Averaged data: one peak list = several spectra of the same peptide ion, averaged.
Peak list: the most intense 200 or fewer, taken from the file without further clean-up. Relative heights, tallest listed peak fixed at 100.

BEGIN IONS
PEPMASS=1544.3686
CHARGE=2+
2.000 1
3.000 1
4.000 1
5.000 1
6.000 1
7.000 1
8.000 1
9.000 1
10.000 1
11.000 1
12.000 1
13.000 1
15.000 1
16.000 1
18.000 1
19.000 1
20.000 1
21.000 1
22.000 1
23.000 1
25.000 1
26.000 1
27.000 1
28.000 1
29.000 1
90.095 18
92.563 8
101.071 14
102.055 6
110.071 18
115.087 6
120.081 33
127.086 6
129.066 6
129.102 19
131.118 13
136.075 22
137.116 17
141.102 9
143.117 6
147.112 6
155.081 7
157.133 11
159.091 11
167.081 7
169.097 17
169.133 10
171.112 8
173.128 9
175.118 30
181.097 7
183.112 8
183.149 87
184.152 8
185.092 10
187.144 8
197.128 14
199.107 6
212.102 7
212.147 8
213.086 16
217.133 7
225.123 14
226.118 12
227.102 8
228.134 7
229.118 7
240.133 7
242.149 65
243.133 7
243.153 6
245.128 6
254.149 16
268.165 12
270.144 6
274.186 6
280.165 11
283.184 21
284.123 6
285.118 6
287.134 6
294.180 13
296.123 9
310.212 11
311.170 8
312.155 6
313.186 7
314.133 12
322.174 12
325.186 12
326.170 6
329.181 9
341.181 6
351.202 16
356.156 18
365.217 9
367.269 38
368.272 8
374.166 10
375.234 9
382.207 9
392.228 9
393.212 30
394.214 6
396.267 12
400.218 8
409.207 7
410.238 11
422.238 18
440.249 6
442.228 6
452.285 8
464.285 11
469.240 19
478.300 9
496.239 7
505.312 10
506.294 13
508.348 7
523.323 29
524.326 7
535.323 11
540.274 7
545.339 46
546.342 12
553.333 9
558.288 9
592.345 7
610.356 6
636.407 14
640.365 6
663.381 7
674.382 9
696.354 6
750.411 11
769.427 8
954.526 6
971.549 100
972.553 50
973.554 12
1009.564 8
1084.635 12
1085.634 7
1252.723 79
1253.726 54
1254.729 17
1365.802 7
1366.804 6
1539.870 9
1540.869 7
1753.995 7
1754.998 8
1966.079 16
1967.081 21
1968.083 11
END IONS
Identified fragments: Q immonium (101.07) | E immonium (102.06) | y1 (175.12) | b2-NH3 (225.12) | b2 (242.15) | b2 isotope (243.15) | y2 (274.19) | ASGA internal (287.13) | PDT-H2O internal (296.12) | PDT internal (314.13) | b3-NH3 (322.17) | LPD internal (326.17) | SGAL internal (329.18) | y3 (375.23) | QPIA internal (410.24) | b4 (452.29) | b5-H2O (505.31) | b5-NH3 (506.29) | b5 (523.32) | b5 isotope (524.33) | y5 (545.34) | y5 isotope (546.34) | PIAISA internal (553.33) | b6 (636.41) | y6 (674.38) | y9-NH3 (954.53) | y9 (971.55) | y9 isotope (972.55) | y9 2nd isotope (973.55) | b11 (1009.56) | y10 (1084.64) | y10 isotope (1085.63) | y12 (1252.72) | y12 isotope (1253.73) | y12 2nd isotope (1254.73) | y13 (1365.80) | y13 isotope (1366.80) | y15 (1539.87) | y15 isotope (1540.87) | y17 (1754.00) | y17 isotope (1755.00) | y19 (1966.08) | y19 isotope (1967.08) | y19 2nd isotope (1968.08)
Proposed peptide: IQPIAISASGALPDTLSSLPALPSLEGLTVR
Estimated confidence: confident
Formula: C138H235N35O44
Monoisotopic mass: 3086.7227 Da
Bonds covered: 17 of 30
Protein match: Multicopper oxidase CueO (cueO, P36649)
Position in protein: 319-349

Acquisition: The biological material was derived from Escherichia coli. Fragmentation used: HCD.